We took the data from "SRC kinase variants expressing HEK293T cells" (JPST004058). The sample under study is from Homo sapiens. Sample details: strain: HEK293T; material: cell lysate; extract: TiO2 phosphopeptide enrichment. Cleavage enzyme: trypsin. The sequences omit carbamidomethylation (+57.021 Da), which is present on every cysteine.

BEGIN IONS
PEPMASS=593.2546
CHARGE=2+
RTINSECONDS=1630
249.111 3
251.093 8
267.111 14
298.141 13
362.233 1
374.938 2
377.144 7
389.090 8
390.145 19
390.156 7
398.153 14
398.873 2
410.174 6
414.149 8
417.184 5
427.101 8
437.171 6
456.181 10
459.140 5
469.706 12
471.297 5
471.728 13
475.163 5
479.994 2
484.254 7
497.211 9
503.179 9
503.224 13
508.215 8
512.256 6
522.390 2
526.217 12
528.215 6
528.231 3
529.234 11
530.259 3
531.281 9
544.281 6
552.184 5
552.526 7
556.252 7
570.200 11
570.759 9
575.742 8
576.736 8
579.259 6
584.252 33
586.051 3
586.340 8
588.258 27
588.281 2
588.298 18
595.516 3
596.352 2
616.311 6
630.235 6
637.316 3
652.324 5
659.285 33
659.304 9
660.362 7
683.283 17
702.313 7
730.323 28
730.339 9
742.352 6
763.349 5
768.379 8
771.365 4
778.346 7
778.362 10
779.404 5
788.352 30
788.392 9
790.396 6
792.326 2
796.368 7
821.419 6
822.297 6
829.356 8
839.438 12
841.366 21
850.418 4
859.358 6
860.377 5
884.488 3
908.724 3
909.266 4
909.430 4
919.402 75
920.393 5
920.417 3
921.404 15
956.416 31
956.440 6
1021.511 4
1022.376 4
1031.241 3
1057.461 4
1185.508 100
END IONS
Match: EHMGDILY(ph)K - 0.99
PTMs: phosphorylation on Y8
Calculated monoisotopic mass: 1184.4937 Da
Mass error: +0.8 ppm
Explained intensity: 36%
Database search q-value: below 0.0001
From protein: V-type proton ATPase catalytic subunit A (ATP6V1A, P38606)
Protein positions: 572-580
Observed mass: 1184.495 Da
Labelled peaks:
b2	267.111
y2	390.145
b3	398.153
int(MGDI)	417.184
y3	503.224
b5-18	552.184
b5	570.200
p-18^2+	584.252
y4	616.311
b6	683.283
b7-18	778.362
y6	788.352
b7	796.368
y7	919.402
p	1185.508